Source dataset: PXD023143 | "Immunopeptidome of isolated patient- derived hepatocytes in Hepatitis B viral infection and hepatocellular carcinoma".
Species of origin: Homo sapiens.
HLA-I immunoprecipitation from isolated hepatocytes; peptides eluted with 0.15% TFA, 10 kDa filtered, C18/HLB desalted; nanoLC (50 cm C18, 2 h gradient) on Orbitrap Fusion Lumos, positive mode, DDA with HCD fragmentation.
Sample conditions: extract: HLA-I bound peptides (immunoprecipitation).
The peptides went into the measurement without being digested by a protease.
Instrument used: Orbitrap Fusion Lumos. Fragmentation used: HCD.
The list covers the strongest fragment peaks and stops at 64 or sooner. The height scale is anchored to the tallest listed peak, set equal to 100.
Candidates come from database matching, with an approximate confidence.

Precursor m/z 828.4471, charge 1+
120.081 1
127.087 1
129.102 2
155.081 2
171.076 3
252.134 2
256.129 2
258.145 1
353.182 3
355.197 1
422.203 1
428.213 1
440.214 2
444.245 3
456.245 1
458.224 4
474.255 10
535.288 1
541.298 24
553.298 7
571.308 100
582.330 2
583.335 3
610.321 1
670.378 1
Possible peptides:
* SAVPPTKE, high
PTMs: none; Formula: C36H61N9O13; Mass error: +1.1 ppm; Share of listed intensity explained: 68%; Backbone bonds with an ion: 4 of 7; Measured neutral mass: 827.440 Da; Order taken from the database: S1-A2, P5-T6, K7-E8
Peak annotations:
mz,ion
258.145,b3
355.197,b4
456.245,y4-18
474.255,y4
535.288,b6-18
553.298,b6
571.308,y5
670.378,y6